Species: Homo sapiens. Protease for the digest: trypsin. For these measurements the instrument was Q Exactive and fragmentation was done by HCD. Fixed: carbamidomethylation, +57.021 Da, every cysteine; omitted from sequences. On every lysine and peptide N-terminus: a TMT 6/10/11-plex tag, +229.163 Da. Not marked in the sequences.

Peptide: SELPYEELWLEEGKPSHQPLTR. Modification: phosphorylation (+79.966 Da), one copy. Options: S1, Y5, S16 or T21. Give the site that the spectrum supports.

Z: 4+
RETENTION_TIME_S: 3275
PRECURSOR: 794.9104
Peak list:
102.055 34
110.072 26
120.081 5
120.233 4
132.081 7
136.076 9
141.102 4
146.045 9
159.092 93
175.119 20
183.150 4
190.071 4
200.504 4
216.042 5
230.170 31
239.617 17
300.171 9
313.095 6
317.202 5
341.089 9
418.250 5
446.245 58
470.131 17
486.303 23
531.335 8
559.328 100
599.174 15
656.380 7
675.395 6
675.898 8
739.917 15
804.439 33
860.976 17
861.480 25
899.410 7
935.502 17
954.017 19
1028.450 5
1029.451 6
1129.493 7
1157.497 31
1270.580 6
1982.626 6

The location is Y5: SELPY[Phospho]EELWLEEGKPSHQPLTR. The signal assigned to b2 at 446.245, b3 at 559.328 and b4 at 656.380 is compatible with Y5 and not with S1. The ion evidence from y12++ at 804.439, y14++ at 954.017 and b7 at 1157.497 matches a modified Y5 and not a modification on S16. The assignment to Y5 agrees with y4 at 486.303, y12++ at 804.439 and b7 at 1157.497, while the assignment to T21 does not.

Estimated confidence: 0.99
Peak annotations: 102.055 (immonium E); 110.072 (immonium H); 136.076 (immonium Y); 159.092 (immonium W); 175.119 (y1); 216.042 (immonium Y(ph)); 230.170 (cleaved tag); 300.171 (int(LW)); 313.095 (int(PY[Phospho]-CO)); 317.202 (b1); 341.089 (int(PY[Phospho])); 418.250 (a2); 446.245 (b2); 470.131 (int(PY[Phospho]E)); 486.303 (y4); 531.335 (a3); 559.328 (b3); 599.174 (int(PY[Phospho]EE)); 656.380 (b4); 675.395 (y10++); 675.898 (y10++ iso1); 739.917 (y11++); 804.439 (y12++); 860.976 (y13++); 861.480 (y13++ iso1); 899.410 (b5); 935.502 (y8); 954.017 (y14++); 1028.450 (b6); 1029.451 (b6 iso1); 1129.493 (a7); 1157.497 (b7); 1270.580 (b8)